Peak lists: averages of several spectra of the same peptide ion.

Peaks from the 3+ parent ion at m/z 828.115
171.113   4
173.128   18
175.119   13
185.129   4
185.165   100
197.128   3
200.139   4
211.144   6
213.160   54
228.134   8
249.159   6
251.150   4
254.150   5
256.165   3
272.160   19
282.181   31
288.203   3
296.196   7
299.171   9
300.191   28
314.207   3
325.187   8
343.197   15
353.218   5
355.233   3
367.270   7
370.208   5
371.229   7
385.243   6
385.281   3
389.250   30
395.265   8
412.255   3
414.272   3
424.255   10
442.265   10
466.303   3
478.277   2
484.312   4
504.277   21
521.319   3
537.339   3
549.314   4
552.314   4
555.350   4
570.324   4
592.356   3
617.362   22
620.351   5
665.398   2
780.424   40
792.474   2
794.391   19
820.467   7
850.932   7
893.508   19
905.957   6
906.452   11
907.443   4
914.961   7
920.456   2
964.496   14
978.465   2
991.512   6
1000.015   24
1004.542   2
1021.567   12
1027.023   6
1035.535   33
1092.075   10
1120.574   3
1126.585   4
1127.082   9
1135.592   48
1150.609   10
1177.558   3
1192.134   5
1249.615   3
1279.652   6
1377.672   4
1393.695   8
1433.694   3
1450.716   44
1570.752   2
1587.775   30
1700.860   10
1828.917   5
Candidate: VLSLAAVQLHGNEEQLYIDTLR (99%)
Modified residues: none
Calculated monoisotopic mass: 2481.3227 Da
Intensity explained: 85%
Bond coverage: 21 of 21
From protein: Tryptophan biosynthesis protein TrpCF (trpC, P00909)
Protein positions: 326-347
Residues whose order the peaks leave open: none
Fragment assignments:
171.113,internal AV
175.119,y1
185.129,internal LA
185.165,a2
200.139,internal VQ-28
213.160,b2
228.134,internal VQ
251.150,internal LH
254.150,internal SLA-18
256.165,internal LAA
272.160,internal SLA
282.181,b3-18
288.203,y2
296.196,internal LSL-18
299.171,internal AVQ
300.191,b3
314.207,internal LSL
343.197,internal SLAA
355.233,internal LAAV
370.208,internal AAVQ
385.243,internal LSLA
389.250,y3
395.265,b4-18
412.255,internal AVQL
466.303,b5-18
478.277,internal VQLH
484.312,b5
504.277,y4
537.339,b6-18
555.350,b6
617.362,y5
780.424,y6
794.391,y13^2
850.932,y14^2
893.508,y7
905.957,y15-18^2
906.452,y15-17^2
914.961,y15^2
964.496,y16^2
1000.015,y17^2
1004.542,y8-17
1021.567,y8
1027.023,y18-17^2
1035.535,y18^2
1092.075,y19^2
1126.585,y20-18^2
1127.082,y20-17^2
1135.592,y20^2
1150.609,y9
1192.134,y21^2
1279.652,y10
1393.695,y11
1433.694,y12-17
1450.716,y12
1570.752,y13-17
1587.775,y13
1700.860,y14
1828.917,y15

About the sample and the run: In terms of species, the sample is from Escherichia coli. Fragmentation technique: HCD.